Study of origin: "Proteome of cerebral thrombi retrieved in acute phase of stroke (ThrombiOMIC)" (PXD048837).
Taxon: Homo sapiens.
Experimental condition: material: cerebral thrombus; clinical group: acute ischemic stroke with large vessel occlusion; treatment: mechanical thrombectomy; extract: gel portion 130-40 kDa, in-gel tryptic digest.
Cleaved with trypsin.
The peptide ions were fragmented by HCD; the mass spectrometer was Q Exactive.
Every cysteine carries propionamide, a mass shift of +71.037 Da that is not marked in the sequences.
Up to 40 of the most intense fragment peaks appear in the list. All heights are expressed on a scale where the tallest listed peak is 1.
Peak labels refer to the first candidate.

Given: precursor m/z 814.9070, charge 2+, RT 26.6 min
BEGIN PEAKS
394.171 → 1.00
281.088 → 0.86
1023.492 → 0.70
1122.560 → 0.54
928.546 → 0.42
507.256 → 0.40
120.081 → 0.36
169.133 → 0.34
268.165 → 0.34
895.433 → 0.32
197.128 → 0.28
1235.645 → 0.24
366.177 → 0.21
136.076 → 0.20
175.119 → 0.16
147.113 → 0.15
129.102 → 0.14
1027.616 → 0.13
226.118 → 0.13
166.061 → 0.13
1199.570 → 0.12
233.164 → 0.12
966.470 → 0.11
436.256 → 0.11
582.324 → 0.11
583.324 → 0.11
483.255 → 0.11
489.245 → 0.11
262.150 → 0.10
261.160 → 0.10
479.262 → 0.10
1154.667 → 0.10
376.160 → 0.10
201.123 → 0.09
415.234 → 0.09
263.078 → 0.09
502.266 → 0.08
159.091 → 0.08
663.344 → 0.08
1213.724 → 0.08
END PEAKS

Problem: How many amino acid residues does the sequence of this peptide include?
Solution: Residues: 14.

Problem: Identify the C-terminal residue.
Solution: Arginine, i.e. R.

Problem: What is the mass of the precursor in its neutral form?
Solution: Result 1627.799 Da; calc: (m/z − 1.00728) × 2.

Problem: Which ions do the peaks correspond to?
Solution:
ion	m/z
y1+ +R	175.119
y2+ +S	262.150
y7+	895.433
y8+ +A	966.470
y9+ +G	1023.492
y10+ +V	1122.560
y11+ +L	1235.645
b1+ +[Formyl]-H	166.061
b2+ +D	281.088
b3+ +L	394.171
b4+ +L	507.256
b6+ +VG	663.344
b2-H2O+	263.078
b3-H2O+	376.160
b4-H2O+	489.245
a3+	366.177
a4+	479.262
int. GAP	226.118
Imm-Y	136.076

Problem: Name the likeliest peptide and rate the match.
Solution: [Formyl]-HDLLVGAPLYMESR (prob. 0.85)